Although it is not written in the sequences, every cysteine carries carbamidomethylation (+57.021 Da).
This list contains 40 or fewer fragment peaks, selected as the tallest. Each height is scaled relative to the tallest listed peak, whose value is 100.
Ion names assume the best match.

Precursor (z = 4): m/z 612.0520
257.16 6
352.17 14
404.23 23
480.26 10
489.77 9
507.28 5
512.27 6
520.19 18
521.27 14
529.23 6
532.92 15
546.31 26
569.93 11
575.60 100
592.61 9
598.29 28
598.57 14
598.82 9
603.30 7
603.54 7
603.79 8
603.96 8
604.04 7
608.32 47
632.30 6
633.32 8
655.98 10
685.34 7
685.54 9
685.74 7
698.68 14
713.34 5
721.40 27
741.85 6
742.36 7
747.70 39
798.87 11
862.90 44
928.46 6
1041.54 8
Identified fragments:
ion	m/z
b15+++	575.60
y5+	608.32
b15++	862.90
b20+++	747.70
y6+	721.40
int(GAKF)	404.23
b14+++	532.92
b19+++	698.68
y2+	352.17
b14++	798.87
b18+++	655.98
y3+	480.26
b11++	633.32
b13++ isotope	742.36
b8++	512.27
b17+++	632.30
int(GAK)	257.16
b13++	741.85
b12++	713.34
Best match: M[Oxidation]REIVHIQGGQCGNQIGAKFW [0.99]
Modified residues: oxidation on M1; Molecular formula: C106H165N33O30S2; Cleavages seen: 11 of 20; Protein match: Tubulin beta-1/beta-2 chain (TUBB1, P04690); Location: 1-21; Order not fixed by the main ion series: M1-Q8, G9-Q11

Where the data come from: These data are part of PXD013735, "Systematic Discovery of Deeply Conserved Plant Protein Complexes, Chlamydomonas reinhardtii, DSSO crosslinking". Taxonomy: Chlamydomonas reinhardtii. Native lysate fractionated on BioSep SEC-s-4000; fractions crosslinked with 0.5 mM DSSO for 1 h, ultrafiltered, reduced/alkylated, digested with trypsin or chymotrypsin, C18 desalted; Orbitrap Fusion Lumos, 135 min data-dependent MS2 (CID) and MS3 (HCD) crosslink method. The proteins were cleaved with chymotrypsin. Mass spectrometer Orbitrap Fusion Lumos, fragmentation CID.